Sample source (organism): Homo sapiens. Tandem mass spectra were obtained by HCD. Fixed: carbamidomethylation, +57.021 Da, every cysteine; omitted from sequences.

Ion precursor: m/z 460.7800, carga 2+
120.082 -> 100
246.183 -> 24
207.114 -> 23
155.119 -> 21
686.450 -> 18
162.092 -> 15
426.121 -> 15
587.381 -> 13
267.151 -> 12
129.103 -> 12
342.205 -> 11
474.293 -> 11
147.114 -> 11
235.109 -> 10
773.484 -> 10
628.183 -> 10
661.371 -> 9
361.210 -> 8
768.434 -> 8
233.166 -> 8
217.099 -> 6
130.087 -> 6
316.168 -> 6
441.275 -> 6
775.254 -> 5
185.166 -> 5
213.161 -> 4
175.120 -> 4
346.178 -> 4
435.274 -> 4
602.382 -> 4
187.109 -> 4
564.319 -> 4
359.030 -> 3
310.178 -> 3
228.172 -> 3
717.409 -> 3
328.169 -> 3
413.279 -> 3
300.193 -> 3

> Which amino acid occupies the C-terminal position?
K, lysine.

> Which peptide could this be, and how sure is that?
#1 FSVLLDVK | very strong, 99%

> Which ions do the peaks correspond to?
ion	m/z
Imm-F	120.082
y1-H2O	129.103
y1-NH3	130.087
y1	147.114
internal-VL-CO	185.166
internal-SV	187.109
a2	207.114
internal-VL	213.161
b2-H2O	217.099
y2-H2O	228.172
b2	235.109
y2	246.183
internal-SVL	300.193
b3-H2O	316.168
internal-LLD	342.205
y3	361.210
internal-SVLL	413.279
internal-VLLD	441.275
y4	474.293
y5	587.381
y6	686.450
y7	773.484

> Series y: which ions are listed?
y1, y2, y3, y4, y5, y6 and y7.

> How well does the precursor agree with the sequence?
Error in ppm: +8.2 (calculated m/z 460.7762).